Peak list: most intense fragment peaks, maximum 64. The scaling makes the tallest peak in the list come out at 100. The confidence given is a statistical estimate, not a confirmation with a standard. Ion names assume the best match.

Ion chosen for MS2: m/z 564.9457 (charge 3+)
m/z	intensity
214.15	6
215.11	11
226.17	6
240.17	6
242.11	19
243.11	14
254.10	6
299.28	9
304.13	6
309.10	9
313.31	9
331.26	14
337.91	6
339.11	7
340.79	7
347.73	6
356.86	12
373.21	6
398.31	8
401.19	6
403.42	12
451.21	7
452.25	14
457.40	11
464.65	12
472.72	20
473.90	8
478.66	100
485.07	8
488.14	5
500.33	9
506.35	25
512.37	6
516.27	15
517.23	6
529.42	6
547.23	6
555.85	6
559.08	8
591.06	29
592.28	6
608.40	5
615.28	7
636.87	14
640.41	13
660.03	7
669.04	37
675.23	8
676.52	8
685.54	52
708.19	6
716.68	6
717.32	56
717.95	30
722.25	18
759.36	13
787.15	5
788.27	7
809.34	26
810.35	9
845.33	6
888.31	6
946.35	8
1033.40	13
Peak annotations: 331.26 = y3 +GVR, 722.25 = y6 +MIF, 809.34 = y7 +S, 946.35 = y8 +H, 1033.40 = y9 +S, 640.41 = y11^2 +VM[Oxidation], 669.04 = y12^2 +G, 717.32 = y13^2 +P, 478.66 = y13^3, 608.40 = b12^2, 464.65 = y8-18^2, 242.11 = b3-18, 485.07 = a6, 591.06 = y5 or y10^2, 810.35 = y7 13C
Peptide matches:
1. ASTPGVM[Oxidation]SHSMIFGVR - 0.99
Chemical formula: C72H117N21O22S2 | Precursor error: +1.7 ppm | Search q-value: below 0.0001 | From protein: D-aminopeptidase (dppA, P26902) | Position in protein: 107-122 | Species: Bacillus subtilis

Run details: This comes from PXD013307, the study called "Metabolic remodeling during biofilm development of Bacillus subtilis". Material from Bacillus subtilis subsp. subtilis NCIB 3610 = ATCC 6051 = DSM 10 was analysed. Sample conditions: strain: NCIB 3610; material: pellicle biofilm cells; time: 32 h. The proteins had been digested by trypsin. Dissociation method: HCD. Fragment tolerance: 0.5 m/z.